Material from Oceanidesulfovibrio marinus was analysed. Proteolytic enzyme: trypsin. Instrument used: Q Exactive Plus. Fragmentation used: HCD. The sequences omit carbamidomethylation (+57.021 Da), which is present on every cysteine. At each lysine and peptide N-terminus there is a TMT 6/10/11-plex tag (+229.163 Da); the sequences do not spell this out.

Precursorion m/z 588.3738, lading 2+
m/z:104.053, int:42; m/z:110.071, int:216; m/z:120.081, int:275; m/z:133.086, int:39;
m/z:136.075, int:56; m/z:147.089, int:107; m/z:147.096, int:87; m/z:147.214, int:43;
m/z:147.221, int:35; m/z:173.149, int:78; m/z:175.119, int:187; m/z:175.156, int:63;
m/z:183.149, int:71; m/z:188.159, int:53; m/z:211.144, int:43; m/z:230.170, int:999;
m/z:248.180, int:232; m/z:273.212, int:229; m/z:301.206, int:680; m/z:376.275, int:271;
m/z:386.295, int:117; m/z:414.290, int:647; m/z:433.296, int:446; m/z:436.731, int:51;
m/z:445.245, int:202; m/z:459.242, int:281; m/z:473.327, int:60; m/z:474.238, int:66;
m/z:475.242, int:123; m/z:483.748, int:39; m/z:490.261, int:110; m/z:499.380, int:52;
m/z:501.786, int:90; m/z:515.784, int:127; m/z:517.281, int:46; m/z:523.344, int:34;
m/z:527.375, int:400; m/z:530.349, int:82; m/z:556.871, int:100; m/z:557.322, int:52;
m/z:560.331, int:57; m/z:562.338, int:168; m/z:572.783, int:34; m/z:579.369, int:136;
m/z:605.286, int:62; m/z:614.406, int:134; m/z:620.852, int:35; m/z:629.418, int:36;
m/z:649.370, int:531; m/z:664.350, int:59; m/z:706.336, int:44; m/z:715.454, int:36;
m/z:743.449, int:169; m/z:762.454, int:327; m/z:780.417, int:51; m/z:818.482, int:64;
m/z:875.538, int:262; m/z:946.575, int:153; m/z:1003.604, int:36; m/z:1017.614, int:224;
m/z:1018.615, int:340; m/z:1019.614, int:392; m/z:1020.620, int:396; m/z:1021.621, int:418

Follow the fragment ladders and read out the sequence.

For the precursor at m/z 588.3738 in charge state 2+, the neutral mass is 1174.733 Da.

y ladder from the C-terminus, baseline water + proton = 19.018:
y1 376.275: +357.257 = K(+229.16)
y2 433.296: +57.021 = G
y3 562.338: +129.042 = E
y4 649.370: +87.032 = S
y5 762.454: +113.084 = L/I
y6 875.538: +113.084 = L/I
The last y ion falls 300.20 short of MH+, which corresponds to A with the terminal +229.16

The b-ion series, read from the N-terminus, with a start of 1.007 (one proton):
b1 301.206: +300.199 = A with the terminal +229.16
b2 414.290: +113.084 = L/I
b3 527.375: +113.085 = L/I
b4 614.406: +87.031 = S
b5 743.449: +129.043 = E
Last b -> MH+ - H2O (whole peptide): 414.28 = tentatively G + K(+229.16), order unknown

Match: ALLSEGK, calculated mass 1174.733 Da. Note that the steps do not separate L from I.

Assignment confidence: 0.99
Identified fragments: 230.170 -> cleaved tag | 273.212 -> a1 | 301.206 -> b1 | 376.275 -> y1 | 386.295 -> a2 | 414.290 -> b2 | 433.296 -> y2 | 499.380 -> a3 | 527.375 -> b3 | 562.338 -> y3 | 579.369 -> precursor-H2O 2+ | 614.406 -> b4 | 649.370 -> y4 | 715.454 -> a5 | 743.449 -> b5 | 762.454 -> y5 | 875.538 -> y6
Apparently also in the isolation window: VAHENHIPLFSGDTDSVER [z=4] - 175.119 -> y1 | 490.261 -> y4 | 605.286 -> y5 | 706.336 -> y6 | 780.417 -> b5